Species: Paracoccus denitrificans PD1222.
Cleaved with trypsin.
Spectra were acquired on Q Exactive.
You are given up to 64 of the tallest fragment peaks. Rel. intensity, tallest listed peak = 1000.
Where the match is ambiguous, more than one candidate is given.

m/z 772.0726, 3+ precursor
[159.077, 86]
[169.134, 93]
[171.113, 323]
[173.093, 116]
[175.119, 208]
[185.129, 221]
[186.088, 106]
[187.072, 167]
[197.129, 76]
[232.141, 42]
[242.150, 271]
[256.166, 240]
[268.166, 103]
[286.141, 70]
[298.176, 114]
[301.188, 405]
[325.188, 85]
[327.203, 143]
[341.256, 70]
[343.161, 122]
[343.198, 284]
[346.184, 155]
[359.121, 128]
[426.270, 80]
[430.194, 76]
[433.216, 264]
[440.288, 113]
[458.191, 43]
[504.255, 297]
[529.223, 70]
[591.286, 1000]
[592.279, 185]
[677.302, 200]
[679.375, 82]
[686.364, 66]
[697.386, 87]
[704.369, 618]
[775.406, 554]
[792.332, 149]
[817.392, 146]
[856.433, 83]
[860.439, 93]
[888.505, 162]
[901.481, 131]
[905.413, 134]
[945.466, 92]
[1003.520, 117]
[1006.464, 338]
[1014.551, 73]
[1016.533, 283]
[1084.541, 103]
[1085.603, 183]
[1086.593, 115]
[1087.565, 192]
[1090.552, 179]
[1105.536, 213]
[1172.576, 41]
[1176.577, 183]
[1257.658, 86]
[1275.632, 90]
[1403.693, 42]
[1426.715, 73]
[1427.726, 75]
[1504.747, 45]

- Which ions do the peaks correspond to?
  y1 +R	175.12
y3 +GN	346.18
y4 +S	433.22
y5 +A	504.26
y6 +S	591.29
y7 +I	704.37
y8 +A	775.41
y10 +DL	1003.52
y11 +S	1090.55
y13 +GQ	1275.63
y15 +GA	1403.69
y16 +T	1504.75
b2 +GL	171.11
b3 +A	242.15
b4 +T	343.20
b8	697.39
b16	1426.72
y7-18	686.36
b4-18	325.19
b8-18	679.38
int(AS)	159.08
int(PV-28)	169.13
int(AT)	173.09
int(LA)	185.13
int(GQ)	186.09
int(PV)	197.13
int(PVA)	268.17
int(TPV)	298.18
b16 isotope	1427.73

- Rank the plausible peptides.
  GLATPVASLTGAGQSDLAISASGNR
How sure: 99%
Probably co-isolated: DAVGLAGVNSINWAR/2 at m/z 771.91, with b2 187.07, b3 286.14, b4 343.16, y7 860.44, y9 1016.53, y10 1087.57